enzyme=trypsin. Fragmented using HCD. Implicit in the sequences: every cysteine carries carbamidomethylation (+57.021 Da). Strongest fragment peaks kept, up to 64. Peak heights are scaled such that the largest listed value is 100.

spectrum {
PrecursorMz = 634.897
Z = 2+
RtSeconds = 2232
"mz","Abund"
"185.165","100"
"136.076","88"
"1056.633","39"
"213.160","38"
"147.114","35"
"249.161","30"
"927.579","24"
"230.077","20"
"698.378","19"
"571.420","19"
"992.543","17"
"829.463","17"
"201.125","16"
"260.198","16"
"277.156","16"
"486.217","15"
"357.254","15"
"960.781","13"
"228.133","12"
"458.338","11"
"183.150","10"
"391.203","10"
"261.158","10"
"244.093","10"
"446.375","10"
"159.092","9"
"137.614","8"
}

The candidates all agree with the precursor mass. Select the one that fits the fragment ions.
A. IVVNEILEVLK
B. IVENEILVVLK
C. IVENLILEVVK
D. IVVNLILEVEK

Candidate B: IVENEILVVLK. Matched b and y fragment ions: 4 for A, 8 for B, 4 for C and 3 for D.

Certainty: 99%
Explained peaks: [(147.11, "y1"), (185.17, "a2"), (213.16, "b2"), (244.09, "internal-EN"), (260.20, "y2"), (458.34, "y4"), (571.42, "y5"), (698.38, "b6"), (927.58, "y8"), (1056.63, "y9")]